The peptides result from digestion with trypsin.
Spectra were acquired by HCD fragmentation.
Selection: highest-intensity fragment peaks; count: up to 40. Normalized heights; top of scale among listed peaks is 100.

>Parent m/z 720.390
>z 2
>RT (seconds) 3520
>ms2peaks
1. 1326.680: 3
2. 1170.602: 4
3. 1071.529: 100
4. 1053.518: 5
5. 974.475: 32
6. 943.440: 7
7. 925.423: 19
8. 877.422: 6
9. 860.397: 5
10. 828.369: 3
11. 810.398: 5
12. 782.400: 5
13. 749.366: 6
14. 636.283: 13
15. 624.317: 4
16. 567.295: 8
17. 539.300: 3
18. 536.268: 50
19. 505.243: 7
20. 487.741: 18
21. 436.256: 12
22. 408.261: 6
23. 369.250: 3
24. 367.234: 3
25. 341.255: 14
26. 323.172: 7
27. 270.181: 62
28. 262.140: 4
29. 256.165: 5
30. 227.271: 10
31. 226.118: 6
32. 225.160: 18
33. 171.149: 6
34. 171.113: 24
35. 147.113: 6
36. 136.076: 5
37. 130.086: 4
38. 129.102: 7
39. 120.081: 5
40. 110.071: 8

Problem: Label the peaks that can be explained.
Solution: y1 +K = 147.113, y2 +D = 262.140, y4 +GW = 505.243, y5 +M = 636.283, y6 +I = 749.366, y7 +Q = 877.422, y8 +P = 974.475, y8^2 = 487.741, y9 +P = 1071.529, y9^2 = 536.268, y10 +V = 1170.602, y12 +GV = 1326.680, b2 +IG = 171.113, b3 +V = 270.181, b4 +V = 369.250, y1-18 = 129.102, y1-17 = 130.086, y7-17 = 860.397, y9-18 = 1053.518, a4 = 341.255, int(PQ) = 226.118, int(GVV) = 256.165, int(PPQ) = 323.172, int(PPQI) = 436.256, int(PPQIM) = 567.295, int(PPQIMG) = 624.317

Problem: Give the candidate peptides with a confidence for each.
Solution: IGVVPPQIMGWDK, 99%

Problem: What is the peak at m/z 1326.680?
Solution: Identity of m/z 1326.680: y12 - the last 12 residues (GVVPPQIMGWDK), charge 1+.

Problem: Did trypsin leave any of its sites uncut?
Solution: Count: 0.

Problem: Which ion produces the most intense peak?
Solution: m/z 1071.529, ion y9, the last 9 residues (PPQIMGWDK), charge 1+.

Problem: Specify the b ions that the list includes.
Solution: b2, b3 and b4.